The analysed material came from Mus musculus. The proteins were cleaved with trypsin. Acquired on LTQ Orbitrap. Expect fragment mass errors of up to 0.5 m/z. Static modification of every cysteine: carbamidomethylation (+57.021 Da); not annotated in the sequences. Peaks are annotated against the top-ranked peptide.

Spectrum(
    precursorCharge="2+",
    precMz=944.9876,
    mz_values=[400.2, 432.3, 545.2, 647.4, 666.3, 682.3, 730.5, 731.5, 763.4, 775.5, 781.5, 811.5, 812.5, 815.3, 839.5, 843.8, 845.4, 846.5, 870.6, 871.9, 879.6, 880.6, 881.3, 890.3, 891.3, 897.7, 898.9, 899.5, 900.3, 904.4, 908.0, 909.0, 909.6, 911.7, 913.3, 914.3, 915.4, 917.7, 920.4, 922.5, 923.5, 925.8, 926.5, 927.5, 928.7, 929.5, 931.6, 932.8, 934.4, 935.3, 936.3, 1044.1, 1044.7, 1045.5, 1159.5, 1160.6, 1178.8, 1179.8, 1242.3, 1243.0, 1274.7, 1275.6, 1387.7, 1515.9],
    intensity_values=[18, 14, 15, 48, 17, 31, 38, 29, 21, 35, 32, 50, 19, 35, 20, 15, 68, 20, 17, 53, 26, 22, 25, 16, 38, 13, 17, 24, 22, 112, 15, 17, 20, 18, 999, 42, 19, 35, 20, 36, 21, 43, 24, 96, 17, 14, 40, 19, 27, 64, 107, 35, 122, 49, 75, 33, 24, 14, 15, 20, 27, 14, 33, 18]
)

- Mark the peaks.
  y6+ = 647.4, y7+ +K = 775.5, y8+ +R = 931.6, y9+ +I = 1044.7, y10+ +D = 1159.5, y11+ +D = 1274.7, y12+ +I = 1387.7, b6+ = 730.5, b7+ +D = 845.4, b10+ +IRK = 1243.0, prec-H2O++ = 936.3, b7+ 13C = 846.5, y10+ 13C = 1160.6, y11+ 13C = 1275.6

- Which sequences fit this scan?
  M(+15.99)ILKIDDIRKPGESEE [99%]

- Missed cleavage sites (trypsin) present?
  2, namely after K4 and R9.

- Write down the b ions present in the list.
  b6, b7 and b10.

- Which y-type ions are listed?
  y6, y7, y8, y9, y10, y11 and y12.

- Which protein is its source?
  T-complex protein 1 subunit epsilon (Cct5, P80316), residues 526 to 541.